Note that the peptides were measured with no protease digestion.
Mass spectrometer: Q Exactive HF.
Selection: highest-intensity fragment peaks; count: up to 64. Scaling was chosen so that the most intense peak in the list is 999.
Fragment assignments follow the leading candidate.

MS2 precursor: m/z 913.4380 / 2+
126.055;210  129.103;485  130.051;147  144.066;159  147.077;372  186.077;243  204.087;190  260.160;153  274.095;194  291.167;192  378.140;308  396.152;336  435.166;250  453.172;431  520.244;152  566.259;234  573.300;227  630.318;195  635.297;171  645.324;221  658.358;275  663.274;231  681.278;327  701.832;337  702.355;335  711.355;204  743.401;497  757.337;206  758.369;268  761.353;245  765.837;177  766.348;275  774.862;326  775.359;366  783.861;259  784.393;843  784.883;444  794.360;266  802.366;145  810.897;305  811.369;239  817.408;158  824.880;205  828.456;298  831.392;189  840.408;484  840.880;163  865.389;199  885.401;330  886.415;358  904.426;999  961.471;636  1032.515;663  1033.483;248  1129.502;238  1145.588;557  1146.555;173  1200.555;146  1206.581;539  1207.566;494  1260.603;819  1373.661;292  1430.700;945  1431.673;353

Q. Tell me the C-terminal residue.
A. That is glutamine (Q).

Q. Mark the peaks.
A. y1-NH3 130.051, y1 147.077, y2 260.160, b3-H2O 378.140, b3 396.152, b4-H2O 435.166, b4 453.172, b5 566.259, y12^2 573.300, b6-H2O 663.274, b6 681.278, b16-H2O^2 774.862, b16-NH3^2 775.359, b16^2 783.861, y16^2 784.393, y16^2 isotope 784.883, b7 794.360, y8 817.408, b17-H2O^2 831.392, b17^2 840.408, b8 865.389, y9-H2O 886.415, y9 904.426, y10 961.471, y11 1032.515, y12 1145.588, y13 1260.603, y14 1373.661, y15 1430.700

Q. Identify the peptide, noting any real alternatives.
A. {"EEHGIDLAGSDRGASALQ": "99%"}

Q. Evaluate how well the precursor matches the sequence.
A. Error +0.7 ppm vs. calculated m/z 913.4374.

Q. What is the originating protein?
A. Tubulin beta-1 chain (TUBB1, Q9H4B7), residues 26 to 43.

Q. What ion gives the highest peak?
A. At m/z 904.426: y9, corresponding to the last 9 residues (SDRGASALQ), charge 1+.

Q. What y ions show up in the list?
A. y1, y2, y8, y9, y10, y11, y12, y13, y14, y15 and y16.